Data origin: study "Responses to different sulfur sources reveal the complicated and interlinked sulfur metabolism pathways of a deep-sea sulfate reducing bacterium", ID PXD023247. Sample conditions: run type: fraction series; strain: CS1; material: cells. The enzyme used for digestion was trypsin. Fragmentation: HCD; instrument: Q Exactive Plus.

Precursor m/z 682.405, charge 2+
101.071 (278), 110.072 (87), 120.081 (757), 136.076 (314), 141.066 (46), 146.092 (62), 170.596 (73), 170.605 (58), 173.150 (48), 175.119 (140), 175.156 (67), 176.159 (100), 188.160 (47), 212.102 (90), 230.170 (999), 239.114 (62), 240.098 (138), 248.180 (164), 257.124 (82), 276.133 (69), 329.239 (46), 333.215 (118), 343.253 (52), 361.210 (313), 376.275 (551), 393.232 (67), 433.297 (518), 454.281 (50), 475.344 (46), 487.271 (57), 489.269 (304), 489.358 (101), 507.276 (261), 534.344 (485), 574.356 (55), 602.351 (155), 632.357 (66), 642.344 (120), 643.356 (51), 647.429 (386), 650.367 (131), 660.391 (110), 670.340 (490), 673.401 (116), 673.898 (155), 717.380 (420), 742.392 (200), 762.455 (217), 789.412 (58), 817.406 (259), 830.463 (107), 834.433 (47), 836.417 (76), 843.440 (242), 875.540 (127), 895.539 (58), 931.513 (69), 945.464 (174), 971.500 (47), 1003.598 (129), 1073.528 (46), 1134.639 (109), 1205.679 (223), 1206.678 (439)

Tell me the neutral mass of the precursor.
1362.795 Da, i.e. (m/z − 1.00728) × 2.

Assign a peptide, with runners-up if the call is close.
(tmt)-MQIDLTGK(tmt)
Chance of being right: 0.99

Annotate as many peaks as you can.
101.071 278 imm(Q)
110.072 87 none
120.081 757 none
136.076 314 none
141.066 46 none
146.092 62 none
170.596 73 none
170.605 58 none
173.150 48 none
175.119 140 none
175.156 67 none
176.159 100 none
188.160 47 none
212.102 90 none
230.170 999 whole tag
239.114 62 none
240.098 138 none
248.180 164 none
257.124 82 none
276.133 69 none
329.239 46 none
333.215 118 a1
343.253 52 none
361.210 313 b1
376.275 551 y1
393.232 67 none
433.297 518 y2
454.281 50 none
475.344 46 none
487.271 57 none
489.269 304 b2
489.358 101 none
507.276 261 none
534.344 485 y3
574.356 55 a3
602.351 155 b3
632.357 66 none
642.344 120 none
643.356 51 none
647.429 386 y4
650.367 131 none
660.391 110 none
670.340 490 none
673.401 116 precursor-H2O(2+)
673.898 155 precursor-H2O(2+)+i
717.380 420 b4
742.392 200 none
762.455 217 y5
789.412 58 none
817.406 259 none
830.463 107 b5
834.433 47 none
836.417 76 none
843.440 242 none
875.540 127 y6
895.539 58 none
931.513 69 b6
945.464 174 none
971.500 47 b7-NH3
1003.598 129 y7
1073.528 46 none
1134.639 109 none
1205.679 223 none
1206.678 439 none